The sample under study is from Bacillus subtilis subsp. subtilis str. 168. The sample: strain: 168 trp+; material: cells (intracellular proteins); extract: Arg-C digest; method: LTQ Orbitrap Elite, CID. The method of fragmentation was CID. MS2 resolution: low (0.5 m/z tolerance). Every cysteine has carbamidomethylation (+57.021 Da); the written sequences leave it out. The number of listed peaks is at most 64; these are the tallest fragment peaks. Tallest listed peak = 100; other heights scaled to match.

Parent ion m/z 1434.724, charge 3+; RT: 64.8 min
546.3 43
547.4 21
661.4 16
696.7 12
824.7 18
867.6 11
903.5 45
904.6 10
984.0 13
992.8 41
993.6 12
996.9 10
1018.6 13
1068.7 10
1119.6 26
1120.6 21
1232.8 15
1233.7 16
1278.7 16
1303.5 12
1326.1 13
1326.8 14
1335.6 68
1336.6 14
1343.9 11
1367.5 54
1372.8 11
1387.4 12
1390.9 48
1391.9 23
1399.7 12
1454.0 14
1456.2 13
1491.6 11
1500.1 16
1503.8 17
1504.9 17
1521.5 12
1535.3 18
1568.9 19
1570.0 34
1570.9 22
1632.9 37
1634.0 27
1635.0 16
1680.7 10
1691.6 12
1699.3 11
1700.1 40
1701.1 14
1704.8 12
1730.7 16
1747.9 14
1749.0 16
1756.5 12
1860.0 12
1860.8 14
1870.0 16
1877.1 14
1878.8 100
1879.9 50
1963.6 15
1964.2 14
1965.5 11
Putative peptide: VRELVVQAGNTGTQDKATDLQSIQ(deam)DEISALTDEIDGISNR selected as M+1, 55%; VRELVVQAGNTGTQ(deam)DKATDLQSIQDEISALTDEIDGISNR selected as M+1, 30%
From protein: Flagellin (hag, P02968)
Protein's organism: Bacillus subtilis
Neutral mass: 4301.150 Da (M+1 peak)
Peaks accounted for (best match): 546.3: y5+, 547.4: y5+ iso1, 661.4: y6+, 696.7: b6+, 824.7: b7+, 867.6: a8+, 903.5: y8+, 904.6: y8+ iso1, 992.8: b19++, 1018.6: y9+, 1119.6: y10+, 1120.6: y10+ iso1, 1232.8: y11+, 1303.5: y24++, 1335.6: b25++, 1367.5: y25++, 1372.8: y13-H2O+, 1390.9: y13+, 1391.9: y13+ iso1, 1399.7: b26++, 1454.0: b14+, 1456.2: b27++, 1500.1: b28++, 1503.8: y14+, 1504.9: y14+ iso1, 1535.3: b29++, 1568.9: b15+, 1632.9: y15+, 1634.0: y15+ iso1, 1700.1: b32++, 1730.7: y33-H2O++, 1747.9: y16+, 1749.0: y16+ iso1, 1860.0: y17-NH3+, 1860.8: y17-NH3+ iso1, 1878.8: b35++, 1963.6: b37++